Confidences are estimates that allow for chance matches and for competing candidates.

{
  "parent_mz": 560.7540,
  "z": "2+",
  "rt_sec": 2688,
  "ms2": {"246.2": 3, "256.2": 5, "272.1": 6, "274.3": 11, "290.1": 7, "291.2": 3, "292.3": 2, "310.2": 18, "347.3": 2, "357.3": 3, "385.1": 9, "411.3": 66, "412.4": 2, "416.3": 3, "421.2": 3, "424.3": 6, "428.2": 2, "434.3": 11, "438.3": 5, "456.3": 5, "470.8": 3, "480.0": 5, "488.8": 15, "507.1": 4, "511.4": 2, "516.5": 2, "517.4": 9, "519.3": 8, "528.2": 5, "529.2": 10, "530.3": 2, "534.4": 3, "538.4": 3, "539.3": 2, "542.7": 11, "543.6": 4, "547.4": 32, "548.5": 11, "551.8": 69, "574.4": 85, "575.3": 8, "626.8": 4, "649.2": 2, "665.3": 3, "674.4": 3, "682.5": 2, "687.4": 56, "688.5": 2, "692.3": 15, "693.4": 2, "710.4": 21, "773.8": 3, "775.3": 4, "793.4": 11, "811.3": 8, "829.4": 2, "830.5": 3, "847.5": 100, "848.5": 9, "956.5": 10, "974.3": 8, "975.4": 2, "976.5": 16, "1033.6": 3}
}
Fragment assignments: 310.2 [y2 +YK], 411.3 [y3 +T], 574.4 [y4 +Y], 687.4 [y5 +I], 847.5 [y6 +C(cam)], 424.3 [y6 2+], 976.5 [y7 +E], 488.8 [y7 2+], 1033.6 [y8 +G], 517.4 [y8 2+], 274.3 [b3 +SGE], 434.3 [b4 +C(cam)], 547.4 [b5 +I], 710.4 [b6 +Y], 811.3 [b7 +T], 829.4 [y6-H2O], 830.5 [y6-NH3], 256.2 [b3-H2O], 416.3 [b4-H2O], 529.2 [b5-H2O], 692.3 [b6-H2O], 793.4 [b7-H2O], 956.5 [b8-H2O], 246.2 [a3], 519.3 [a5], 551.8 [parent-H2O 2+], 412.4 [y3 13C], 530.3 [b5-H2O 13C], 548.5 [b5 13C], 575.3 [y4 13C], 688.5 [y5 13C], 693.4 [b6-H2O 13C], 848.5 [y6 13C]
First choice: SGEC(cam)IYTYK
Match probability: 99%
Calculated mass: 1119.4907 Da
Error: +2.5 ppm
Explained intensity: 84%
Precursor neutral mass: 1119.493 Da
Residues whose order the peaks leave open: Y8-K9

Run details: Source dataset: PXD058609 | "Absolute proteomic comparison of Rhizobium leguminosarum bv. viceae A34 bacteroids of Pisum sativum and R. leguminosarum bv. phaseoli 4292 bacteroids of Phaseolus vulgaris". Experimental condition: material: root nodule bacteroids. Protein cleavage by trypsin. Tandem mass spectra were obtained on LTQ Orbitrap by means of CID fragmentation. Fragments were measured at unit resolution, so match them within 0.5 m/z.